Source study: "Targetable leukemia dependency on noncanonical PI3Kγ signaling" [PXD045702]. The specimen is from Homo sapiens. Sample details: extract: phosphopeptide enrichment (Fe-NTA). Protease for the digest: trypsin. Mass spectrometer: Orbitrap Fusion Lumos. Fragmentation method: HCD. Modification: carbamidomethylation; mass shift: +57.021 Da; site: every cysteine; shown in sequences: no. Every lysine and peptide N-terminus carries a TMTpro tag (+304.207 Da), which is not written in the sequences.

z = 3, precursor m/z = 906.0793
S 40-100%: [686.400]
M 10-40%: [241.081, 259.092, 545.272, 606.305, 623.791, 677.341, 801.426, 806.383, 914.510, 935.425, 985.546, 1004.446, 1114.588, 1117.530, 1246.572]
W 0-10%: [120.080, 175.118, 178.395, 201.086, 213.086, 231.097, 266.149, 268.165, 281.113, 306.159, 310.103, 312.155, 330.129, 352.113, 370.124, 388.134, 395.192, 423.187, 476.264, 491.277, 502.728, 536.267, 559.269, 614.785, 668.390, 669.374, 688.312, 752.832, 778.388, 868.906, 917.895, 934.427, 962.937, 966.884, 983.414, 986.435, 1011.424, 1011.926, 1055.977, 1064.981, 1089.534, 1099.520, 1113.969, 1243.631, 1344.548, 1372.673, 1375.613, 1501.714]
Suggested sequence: GEDAEES[Phospho]LEEEEALDPLGIMR - 0.99
Elemental formula: C104[13C]7H180N25[15N]2O47PS
Monoisotopic mass: 2715.2159 Da
Matched intensity: 72%
Bonds covered: 16 of 20
Organism: Homo sapiens
Stretches of unproven order: G1-E2, S7-L8, P16-L17, G18-I19
What each peak is:
m/z 175.118: y1
m/z 306.159: y2
m/z 476.264: y4
m/z 686.400: y6
m/z 801.426: y7
m/z 914.510: y8
m/z 985.546: y9
m/z 1114.588: y10
m/z 1243.631: y11
m/z 1372.673: y12
m/z 1501.714: y13
m/z 491.277: b2
m/z 606.305: b3
m/z 677.341: b4
m/z 806.383: b5
m/z 935.425: b6
m/z 1344.548: b9
m/z 669.374: y6-NH3
m/z 1011.926: y17-NH3 2+
m/z 1004.446: b7-H3PO4
m/z 1117.530: b8-H3PO4
m/z 1246.572: b9-H3PO4
m/z 1375.613: b10-H3PO4
m/z 778.388: a5
m/z 201.086: int AE
m/z 213.086: int DP
m/z 231.097: int EE-CO
m/z 241.081: int EE-H2O
m/z 259.092: int EE
m/z 268.165: int PLG
m/z 330.129: int AEE
m/z 370.124: int EEE-H2O
m/z 388.134: int EEE